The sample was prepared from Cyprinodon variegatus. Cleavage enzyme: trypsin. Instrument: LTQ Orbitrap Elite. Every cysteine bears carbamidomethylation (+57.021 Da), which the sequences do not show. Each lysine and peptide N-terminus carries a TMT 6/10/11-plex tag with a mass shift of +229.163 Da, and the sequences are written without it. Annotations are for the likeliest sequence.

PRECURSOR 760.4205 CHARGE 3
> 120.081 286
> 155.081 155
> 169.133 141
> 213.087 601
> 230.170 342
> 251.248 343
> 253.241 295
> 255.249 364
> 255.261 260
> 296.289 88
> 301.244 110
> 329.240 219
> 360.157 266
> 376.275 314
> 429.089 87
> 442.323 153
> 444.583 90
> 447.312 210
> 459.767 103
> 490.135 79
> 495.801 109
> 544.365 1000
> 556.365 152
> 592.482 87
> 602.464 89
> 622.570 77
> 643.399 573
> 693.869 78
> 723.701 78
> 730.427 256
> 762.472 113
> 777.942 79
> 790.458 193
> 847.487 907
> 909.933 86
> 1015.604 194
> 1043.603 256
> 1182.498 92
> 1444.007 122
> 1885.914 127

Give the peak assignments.
376.28 [y1] | 447.31 [y2] | 544.37 [y3] | 730.43 [y5] | 329.24 [b1] | 442.32 [b2] | 556.37 [b3] | 643.40 [b4] | 790.46 [b5] | 847.49 [b6] | 1043.60 [b8] | 301.24 [a1] | 762.47 [a5] | 155.08 [internal-GP] | 213.09 [internal-PD] | 360.16 [internal-PDF] | 120.08 [imm F] | 230.17 [intact tag]

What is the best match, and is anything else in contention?
VLNSFGPVPDFFGEPAK - 99%

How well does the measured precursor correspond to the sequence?
Computed m/z 760.4207, giving -0.3 ppm error.

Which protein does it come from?
Crystallin, lambda 1 (A0A3Q2D7C1), residues 238 to 254.

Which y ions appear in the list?
y1, y2, y3 and y5.

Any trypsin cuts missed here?
None present.